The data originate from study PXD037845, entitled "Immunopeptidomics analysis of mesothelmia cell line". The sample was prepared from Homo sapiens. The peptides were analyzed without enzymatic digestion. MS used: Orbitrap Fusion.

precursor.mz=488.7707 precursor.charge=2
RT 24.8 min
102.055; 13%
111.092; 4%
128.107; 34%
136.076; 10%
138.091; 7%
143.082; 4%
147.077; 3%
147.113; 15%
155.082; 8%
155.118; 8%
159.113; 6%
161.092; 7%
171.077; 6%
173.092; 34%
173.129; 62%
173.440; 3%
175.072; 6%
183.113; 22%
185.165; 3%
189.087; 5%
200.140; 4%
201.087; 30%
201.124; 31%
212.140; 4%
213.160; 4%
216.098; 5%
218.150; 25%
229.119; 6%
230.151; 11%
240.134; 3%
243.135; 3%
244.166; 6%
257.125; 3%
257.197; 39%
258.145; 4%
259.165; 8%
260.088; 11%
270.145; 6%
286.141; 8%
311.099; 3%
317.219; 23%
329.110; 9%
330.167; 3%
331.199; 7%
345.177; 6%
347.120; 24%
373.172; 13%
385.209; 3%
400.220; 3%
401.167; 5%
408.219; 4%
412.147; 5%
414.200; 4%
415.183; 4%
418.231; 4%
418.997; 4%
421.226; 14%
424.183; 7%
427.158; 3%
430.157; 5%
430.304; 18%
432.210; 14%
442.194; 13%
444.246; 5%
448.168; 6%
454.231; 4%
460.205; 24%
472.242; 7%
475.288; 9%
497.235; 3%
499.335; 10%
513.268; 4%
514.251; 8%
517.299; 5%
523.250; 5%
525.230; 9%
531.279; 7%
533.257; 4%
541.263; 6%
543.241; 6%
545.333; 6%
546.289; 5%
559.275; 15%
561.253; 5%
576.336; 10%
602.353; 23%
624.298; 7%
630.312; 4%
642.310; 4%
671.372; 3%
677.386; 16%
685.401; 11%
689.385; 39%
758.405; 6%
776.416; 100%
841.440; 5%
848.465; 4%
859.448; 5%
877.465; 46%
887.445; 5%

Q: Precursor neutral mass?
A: Result 975.527 Da; calc: (m/z − 1.00728) × 2.

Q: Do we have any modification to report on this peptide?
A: No, there is none to report.

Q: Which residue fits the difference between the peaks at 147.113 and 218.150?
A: For a gap of 71.037, the match is alanine (A), with residue mass 71.037.

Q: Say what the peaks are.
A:
y(1) 147.113
y(2) 218.150
y(3) 317.219
y(4) 430.304
y(5) 545.333
y(6) 602.353
y(7) 689.385
y(8) 776.416
y(9) 877.465
b(2) 201.124
b(5) 432.210
y(2)-H2O 200.140
y(7)-H2O 671.372
y(8)-H2O 758.405
y(9)-H2O 859.448
b(2)-H2O 183.113
b(3)-H2O 270.145
b(5)-H2O 414.200
b(7)-H2O 642.310
a(2) 173.129
internal-SS-CO 147.077
internal-TS-CO 161.092
internal-TS-H2O 171.077
internal-SS 175.072
internal-LV-CO 185.165
internal-TS 189.087
internal-LV 213.160
internal-DL 229.119
internal-SGD 260.088
internal-GDL 286.141
internal-SSGD 347.120
internal-SGDL 373.172
internal-GDLV 385.209

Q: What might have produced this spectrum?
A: VTSSGDLVAK
Chance of being right: 99%
Other possibilities: none found